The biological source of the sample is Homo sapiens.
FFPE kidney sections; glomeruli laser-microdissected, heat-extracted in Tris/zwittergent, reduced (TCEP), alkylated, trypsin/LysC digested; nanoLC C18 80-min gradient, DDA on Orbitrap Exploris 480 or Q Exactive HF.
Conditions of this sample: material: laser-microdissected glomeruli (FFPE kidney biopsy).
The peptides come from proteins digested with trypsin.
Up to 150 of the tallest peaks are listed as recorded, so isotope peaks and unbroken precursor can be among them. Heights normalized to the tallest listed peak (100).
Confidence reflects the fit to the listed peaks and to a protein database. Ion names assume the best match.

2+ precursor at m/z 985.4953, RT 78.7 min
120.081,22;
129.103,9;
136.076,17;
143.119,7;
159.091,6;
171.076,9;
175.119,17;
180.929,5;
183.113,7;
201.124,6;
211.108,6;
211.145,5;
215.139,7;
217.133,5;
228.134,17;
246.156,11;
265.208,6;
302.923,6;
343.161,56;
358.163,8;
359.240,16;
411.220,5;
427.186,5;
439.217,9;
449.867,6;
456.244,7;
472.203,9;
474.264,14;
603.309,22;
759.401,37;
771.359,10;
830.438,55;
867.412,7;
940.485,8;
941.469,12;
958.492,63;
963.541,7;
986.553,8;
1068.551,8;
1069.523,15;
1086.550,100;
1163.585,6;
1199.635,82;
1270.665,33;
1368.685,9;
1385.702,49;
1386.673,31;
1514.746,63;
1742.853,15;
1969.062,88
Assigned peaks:
175.12	y1
246.16	y2
359.24	y3
474.26	y4
603.31	y5
759.40	y6
830.44	y7
958.49	y8
1086.55	y9
1199.64	y10
1270.67	y11
1385.70	y12
1514.75	y13
1742.85	y15
228.13	b2
343.16	b3
456.24	b4
771.36	b7
940.49	y8-18
941.47	y8-17
1068.55	y9-18
1069.52	y9-17
1368.69	y12-17
211.11	b2-17
439.22	b4-17
867.41	b8-17
358.16	DLE internal
472.20	NDLE internal
Possible peptides: {"LNDLEDALQQAK[Formyl]EDLAR": 0.90}
Mass error: +0.4 ppm | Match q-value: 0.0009 | From protein: Keratin, type II cytoskeletal 1 (KRT1, P04264) | Measured neutral mass: 1968.976 Da | Residues the ladder does not order: L1-N2